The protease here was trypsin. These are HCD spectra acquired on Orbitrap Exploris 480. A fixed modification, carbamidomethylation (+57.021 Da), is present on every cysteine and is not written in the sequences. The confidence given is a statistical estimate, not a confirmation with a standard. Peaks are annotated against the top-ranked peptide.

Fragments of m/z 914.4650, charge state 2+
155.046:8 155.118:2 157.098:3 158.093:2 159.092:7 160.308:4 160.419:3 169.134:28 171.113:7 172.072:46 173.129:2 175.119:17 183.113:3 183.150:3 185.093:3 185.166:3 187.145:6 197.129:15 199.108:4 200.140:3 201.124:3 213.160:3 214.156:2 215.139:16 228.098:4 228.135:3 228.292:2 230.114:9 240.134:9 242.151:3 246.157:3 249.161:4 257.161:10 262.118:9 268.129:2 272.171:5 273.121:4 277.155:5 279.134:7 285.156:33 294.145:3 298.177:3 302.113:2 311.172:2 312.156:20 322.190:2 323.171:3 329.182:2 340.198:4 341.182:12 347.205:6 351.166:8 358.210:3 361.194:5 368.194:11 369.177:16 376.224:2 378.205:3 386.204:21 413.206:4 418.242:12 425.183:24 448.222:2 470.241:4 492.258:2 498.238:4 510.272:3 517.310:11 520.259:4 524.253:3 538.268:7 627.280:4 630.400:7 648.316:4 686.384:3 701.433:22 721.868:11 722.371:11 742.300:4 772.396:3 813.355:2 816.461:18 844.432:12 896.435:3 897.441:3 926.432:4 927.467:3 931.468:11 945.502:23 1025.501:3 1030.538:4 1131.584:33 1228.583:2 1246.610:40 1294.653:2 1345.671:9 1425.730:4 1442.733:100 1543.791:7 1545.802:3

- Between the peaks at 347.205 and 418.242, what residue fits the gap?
  The gap equals 71.037 and corresponds to alanine (A), which has a residue mass of 71.037.

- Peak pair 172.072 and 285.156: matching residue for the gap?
  Peak-to-peak difference 113.084; matches leucine or isoleucine (L/I), residue mass 113.084.

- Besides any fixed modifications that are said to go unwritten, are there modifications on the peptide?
  None.

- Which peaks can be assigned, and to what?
  1442.733 → y13
172.072 → b2
1246.610 → y11
285.156 → b3
1131.584 → y10
169.134 → int. PV-CO
945.502 → y9
701.433 → y7
386.204 → b4
312.156 → int. PVD
816.461 → y8
175.119 → y1
215.139 → int. LT
369.177 → b4-NH3
197.129 → int. PV
418.242 → y4
722.371 → y13^2 isotope
517.310 → y5
721.868 → y13^2
368.194 → b4-H2O
257.161 → a3
1345.671 → y12
155.046 → b2-NH3
1543.791 → y14
159.092 → W immonium
630.400 → y6
171.113 → int. VA
187.145 → int. LT-CO
347.205 → y3
498.238 → int. PVDW
413.206 → int. TPVD
199.108 → int. TP
627.280 → int. PVDWE
185.166 → int. IV-CO
213.160 → int. IV
246.157 → y2
228.135 → int. NL
200.140 → int. NL-CO
772.396 → y14^2
298.177 → int. TPV
358.210 → a4
268.129 → b3-NH3
311.172 → int. NLT-H2O
302.113 → int. DW
329.182 → int. NLT
158.093 → y1-NH3

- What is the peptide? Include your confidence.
  1. GNLTPVDWEDAIVATAR (99%)

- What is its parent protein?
  NADH-ubiquinone oxidoreductase 75 kDa subunit, mitochondrial (A0A8R2AP21), residues 321 to 337.

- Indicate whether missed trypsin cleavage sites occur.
  No missed cleavages.

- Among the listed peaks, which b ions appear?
  b2, b3 and b4.